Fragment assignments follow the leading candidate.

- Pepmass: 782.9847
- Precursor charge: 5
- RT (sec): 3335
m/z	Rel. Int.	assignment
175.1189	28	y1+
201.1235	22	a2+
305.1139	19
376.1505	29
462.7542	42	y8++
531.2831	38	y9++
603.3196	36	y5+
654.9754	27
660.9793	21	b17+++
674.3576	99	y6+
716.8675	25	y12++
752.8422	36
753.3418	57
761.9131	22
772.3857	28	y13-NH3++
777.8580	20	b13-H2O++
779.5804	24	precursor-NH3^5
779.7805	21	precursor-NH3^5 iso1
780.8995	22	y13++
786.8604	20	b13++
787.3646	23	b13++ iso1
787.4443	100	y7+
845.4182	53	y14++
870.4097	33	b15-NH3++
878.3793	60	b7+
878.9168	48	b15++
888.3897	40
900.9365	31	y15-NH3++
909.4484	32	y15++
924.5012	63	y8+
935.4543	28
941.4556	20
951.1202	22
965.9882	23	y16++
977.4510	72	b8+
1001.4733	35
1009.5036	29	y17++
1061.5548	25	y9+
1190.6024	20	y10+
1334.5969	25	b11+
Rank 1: EVC[Carbamidomethyl]RDFAVLEDHTLAHSLQEQEIEHHLASNVQR
Confidence in the match: very high
PTMs: carbamidomethylation on C3; Chemical formula: C166H260N52O56S; Precursor mass error: +1.4 ppm; Cleavages seen: 18 of 32; Observed mass: 3909.887 Da

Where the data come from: Source organism: Homo sapiens. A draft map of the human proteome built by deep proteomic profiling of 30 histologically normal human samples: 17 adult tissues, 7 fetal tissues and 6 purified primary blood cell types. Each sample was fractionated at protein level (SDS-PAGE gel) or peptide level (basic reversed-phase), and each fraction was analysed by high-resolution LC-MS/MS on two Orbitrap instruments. Experimental condition: clinical group: histologically normal; time: fetal; material: ovary; extract: basic reversed-phase peptide fractionation; method: basic reversed-phase fractionation, LTQ Orbitrap Elite; fraction: 08. The digestion used trypsin. Fragmentation: HCD.